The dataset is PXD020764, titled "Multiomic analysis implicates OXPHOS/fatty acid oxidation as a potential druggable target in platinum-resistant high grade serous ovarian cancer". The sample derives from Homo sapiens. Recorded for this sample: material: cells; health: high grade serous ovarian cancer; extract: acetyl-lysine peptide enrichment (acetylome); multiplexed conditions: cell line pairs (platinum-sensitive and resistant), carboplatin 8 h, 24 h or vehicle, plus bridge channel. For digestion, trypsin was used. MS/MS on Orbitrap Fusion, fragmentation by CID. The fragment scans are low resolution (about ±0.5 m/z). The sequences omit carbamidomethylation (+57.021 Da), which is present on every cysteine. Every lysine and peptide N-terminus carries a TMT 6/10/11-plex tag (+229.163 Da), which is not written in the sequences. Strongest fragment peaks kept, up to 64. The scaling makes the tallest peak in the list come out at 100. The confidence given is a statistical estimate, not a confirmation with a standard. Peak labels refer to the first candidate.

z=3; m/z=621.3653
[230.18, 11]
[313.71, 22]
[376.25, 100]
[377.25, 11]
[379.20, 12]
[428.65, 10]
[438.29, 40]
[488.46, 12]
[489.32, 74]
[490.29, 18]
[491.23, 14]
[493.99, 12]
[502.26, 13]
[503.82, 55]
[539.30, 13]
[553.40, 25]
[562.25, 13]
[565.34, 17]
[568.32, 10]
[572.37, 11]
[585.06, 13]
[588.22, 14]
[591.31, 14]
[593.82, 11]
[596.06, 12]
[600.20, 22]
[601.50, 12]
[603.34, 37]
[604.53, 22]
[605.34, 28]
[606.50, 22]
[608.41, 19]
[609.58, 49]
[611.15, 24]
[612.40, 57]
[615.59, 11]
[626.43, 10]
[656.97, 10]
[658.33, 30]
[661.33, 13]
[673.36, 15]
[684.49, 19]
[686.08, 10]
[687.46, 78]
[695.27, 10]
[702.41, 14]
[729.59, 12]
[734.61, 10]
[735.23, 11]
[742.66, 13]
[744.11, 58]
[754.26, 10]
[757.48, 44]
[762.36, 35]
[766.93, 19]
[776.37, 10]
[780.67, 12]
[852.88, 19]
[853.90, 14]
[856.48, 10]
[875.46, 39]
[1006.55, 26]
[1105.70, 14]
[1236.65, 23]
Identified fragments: 376.25 -> y1; 687.46 -> b10^2; 489.32 -> y2; 744.11 -> b11^2; 503.82 -> b7^2; 757.48 -> y4; 438.29 -> b6^2; 875.46 -> b6; 762.36 -> b5; 1006.55 -> b7; 553.40 -> b8^2; 1236.65 -> b9; 313.71 -> y3^2; 608.41 -> y3-18; 490.29 -> y2+i; 1105.70 -> b8; 502.26 -> b3; 379.20 -> y4^2; 377.25 -> y1+i; 626.43 -> y3; 856.48 -> y5
Top hit: NGTLFIMVMHIK
Confidence in the match: very strong, 99%
Next best: none
Modified residues: only the fixed ones; Calculated mass: 1861.0724 Da; Intensity explained: 50%; Backbone bonds with an ion: 8 of 11; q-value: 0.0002; Species: Homo sapiens; Stretches of unproven order: N1-T3, L4-F5